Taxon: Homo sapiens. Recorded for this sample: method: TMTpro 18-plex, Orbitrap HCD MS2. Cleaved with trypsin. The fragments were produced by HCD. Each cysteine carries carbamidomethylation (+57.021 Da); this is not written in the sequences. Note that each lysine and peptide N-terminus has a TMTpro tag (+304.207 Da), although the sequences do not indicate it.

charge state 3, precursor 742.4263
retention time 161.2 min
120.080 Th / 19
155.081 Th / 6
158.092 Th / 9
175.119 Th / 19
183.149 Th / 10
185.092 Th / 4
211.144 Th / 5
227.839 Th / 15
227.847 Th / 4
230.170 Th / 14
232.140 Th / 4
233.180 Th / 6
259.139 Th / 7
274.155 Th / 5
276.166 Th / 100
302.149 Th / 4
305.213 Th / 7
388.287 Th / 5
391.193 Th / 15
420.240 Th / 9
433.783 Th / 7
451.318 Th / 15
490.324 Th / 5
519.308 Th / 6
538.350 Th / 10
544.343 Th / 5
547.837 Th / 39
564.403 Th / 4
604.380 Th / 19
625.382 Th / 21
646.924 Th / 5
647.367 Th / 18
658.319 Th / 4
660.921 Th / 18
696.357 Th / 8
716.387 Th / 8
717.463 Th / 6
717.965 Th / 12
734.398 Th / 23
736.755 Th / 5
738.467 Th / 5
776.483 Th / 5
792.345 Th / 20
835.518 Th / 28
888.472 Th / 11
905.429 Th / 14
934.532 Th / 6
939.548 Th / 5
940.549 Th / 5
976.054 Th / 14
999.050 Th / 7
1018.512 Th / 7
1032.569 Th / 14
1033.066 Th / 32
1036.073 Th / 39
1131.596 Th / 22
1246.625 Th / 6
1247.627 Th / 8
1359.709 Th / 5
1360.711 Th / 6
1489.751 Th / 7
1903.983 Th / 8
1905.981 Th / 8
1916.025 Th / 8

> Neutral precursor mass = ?
Mass (neutral) 2224.257 Da, computed as (m/z − 1.00728) × 3.

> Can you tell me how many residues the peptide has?
The peptide has 14 residues.

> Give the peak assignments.
y1 +R at 175.119 | y2 +T at 276.166 | y3 +D at 391.193 | y7 at 792.345 | y8 +L at 905.429 | y9 +L at 1018.512 | y10 +L at 1131.596 | y11 +D at 1246.625 | y12 +I at 1359.709 | b2²⁺ +KE at 433.783 | b3²⁺ +I at 490.324 | b4²⁺ +D at 547.837 | b5²⁺ +L at 604.380 | b6²⁺ +L at 660.921 | b7²⁺ +L at 717.463 | y1-NH3 at 158.092 | y2-NH3 at 259.139 | prec-NH3³⁺ at 736.755 | tag ion at 305.213 | y11 M+1 at 1247.627 | y12 M+1 at 1360.711

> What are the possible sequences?
KEIDLLLGQTDDTR - 0.99
Likely interfering peptide: DVQSPGFLNEPLSSK/3 at m/z 742.75, with y1 at 451.318 | b2 at 519.308 | y2 at 538.350 | y3 at 625.382 | b3 at 647.367 | b4 at 734.398 | y4 at 738.467 | y5 at 835.518 | b6 at 888.472